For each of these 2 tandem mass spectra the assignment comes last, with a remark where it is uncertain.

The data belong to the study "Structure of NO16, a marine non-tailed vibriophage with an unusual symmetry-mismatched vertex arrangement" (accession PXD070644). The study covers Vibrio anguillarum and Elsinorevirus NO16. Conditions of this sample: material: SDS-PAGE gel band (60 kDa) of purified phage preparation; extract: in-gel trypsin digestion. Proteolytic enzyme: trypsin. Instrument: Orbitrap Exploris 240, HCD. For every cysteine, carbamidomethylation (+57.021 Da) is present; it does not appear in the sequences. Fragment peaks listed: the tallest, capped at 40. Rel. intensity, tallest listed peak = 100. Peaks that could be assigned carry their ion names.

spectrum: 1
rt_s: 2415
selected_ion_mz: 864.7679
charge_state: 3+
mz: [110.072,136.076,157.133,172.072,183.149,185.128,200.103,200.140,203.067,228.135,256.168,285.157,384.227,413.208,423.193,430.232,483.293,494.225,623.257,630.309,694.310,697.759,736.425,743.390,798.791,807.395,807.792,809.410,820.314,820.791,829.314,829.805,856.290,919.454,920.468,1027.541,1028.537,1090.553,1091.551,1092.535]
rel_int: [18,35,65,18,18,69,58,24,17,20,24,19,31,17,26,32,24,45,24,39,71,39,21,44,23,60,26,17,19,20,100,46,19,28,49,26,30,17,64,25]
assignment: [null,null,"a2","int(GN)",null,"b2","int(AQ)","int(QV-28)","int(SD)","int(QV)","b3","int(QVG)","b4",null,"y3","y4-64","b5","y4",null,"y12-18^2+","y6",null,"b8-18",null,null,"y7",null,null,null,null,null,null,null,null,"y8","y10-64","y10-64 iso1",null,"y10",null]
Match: AIAQVGTISANSDSSVGNIIAEAM(ox)EK
Certainty: 90%
Formula: C107H182N30O42S; Bond coverage: 10 of 25

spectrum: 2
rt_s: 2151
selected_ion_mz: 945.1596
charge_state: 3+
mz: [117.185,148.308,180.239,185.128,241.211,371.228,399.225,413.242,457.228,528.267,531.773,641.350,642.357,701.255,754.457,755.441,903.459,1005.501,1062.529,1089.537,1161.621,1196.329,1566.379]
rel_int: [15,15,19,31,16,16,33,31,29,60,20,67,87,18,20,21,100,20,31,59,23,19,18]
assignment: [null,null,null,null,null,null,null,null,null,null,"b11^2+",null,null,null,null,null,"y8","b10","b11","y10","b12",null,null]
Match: GHLVNQGEAVGVIAAQSIGEPGTQLTMR
Certainty: 60%